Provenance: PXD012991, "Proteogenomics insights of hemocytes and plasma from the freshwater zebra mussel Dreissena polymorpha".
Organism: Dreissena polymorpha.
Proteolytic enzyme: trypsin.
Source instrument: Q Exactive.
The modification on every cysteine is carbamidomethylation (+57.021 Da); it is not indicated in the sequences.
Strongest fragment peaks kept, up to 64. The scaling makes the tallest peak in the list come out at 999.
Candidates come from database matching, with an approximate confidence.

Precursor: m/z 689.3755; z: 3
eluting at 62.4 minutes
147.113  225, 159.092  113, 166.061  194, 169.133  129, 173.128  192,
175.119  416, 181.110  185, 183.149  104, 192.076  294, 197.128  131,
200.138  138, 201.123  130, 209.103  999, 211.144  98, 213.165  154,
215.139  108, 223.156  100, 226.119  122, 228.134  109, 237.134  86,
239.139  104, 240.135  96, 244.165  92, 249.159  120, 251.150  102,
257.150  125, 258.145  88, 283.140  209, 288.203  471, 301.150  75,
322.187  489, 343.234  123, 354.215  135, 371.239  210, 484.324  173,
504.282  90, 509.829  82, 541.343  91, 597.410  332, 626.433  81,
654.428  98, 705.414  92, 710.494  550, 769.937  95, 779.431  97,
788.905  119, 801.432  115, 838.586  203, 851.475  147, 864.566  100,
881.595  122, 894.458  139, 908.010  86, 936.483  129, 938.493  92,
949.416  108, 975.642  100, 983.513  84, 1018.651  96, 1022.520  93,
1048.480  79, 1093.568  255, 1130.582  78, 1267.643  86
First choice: AHLYEGYDVHK[Carbamyl]IILPVR
Conf.: 0.90
Modifications: carbamylation on K11
Chemical formula: C96H148N26O25
Explained intensity: 39%
Cleavages seen: 10 of 16
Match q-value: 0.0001
Source protein: Purine nucleoside phosphorylase (DPMN_126390, A0A9D4JY33)
Residues: 113-129
Taxon: Dreissena polymorpha
Observed mass: 2065.105 Da
Interpreted peaks:
147.113  225 <?>, 159.092  113 <?>, 166.061  194 <?>, 169.133  129 <?>, 173.128  192 <?>,
175.119  416 <y1>, 181.110  185 <a2>, 183.149  104 <?>, 192.076  294 <?>, 197.128  131 <?>,
200.138  138 <?>, 201.123  130 <?>, 209.103  999 <b2>, 211.144  98 <?>, 213.165  154 <?>,
215.139  108 <?>, 223.156  100 <?>, 226.119  122 <?>, 228.134  109 <?>, 237.134  86 <?>,
239.139  104 <?>, 240.135  96 <?>, 244.165  92 <?>, 249.159  120 <?>, 251.150  102 <?>,
257.150  125 <?>, 258.145  88 <?>, 283.140  209 <?>, 288.203  471 <?>, 301.150  75 <?>,
322.187  489 <b3>, 343.234  123 <?>, 354.215  135 <y3-NH3>, 371.239  210 <y3>, 484.324  173 <y4>,
504.282  90 <?>, 509.829  82 <y8^2+>, 541.343  91 <?>, 597.410  332 <y5>, 626.433  81 <?>,
654.428  98 <?>, 705.414  92 <?>, 710.494  550 <y6>, 769.937  95 <?>, 779.431  97 <?>,
788.905  119 <?>, 801.432  115 <?>, 838.586  203 <?>, 851.475  147 <?>, 864.566  100 <y7-NH3>,
881.595  122 <y7>, 894.458  139 <?>, 908.010  86 <?>, 936.483  129 <?>, 938.493  92 <?>,
949.416  108 <b8>, 975.642  100 <?>, 983.513  84 <?>, 1018.651  96 <y8>, 1022.520  93 <?>,
1048.480  79 <b9>, 1093.568  255 <?>, 1130.582  78 <?>, 1267.643  86 <?>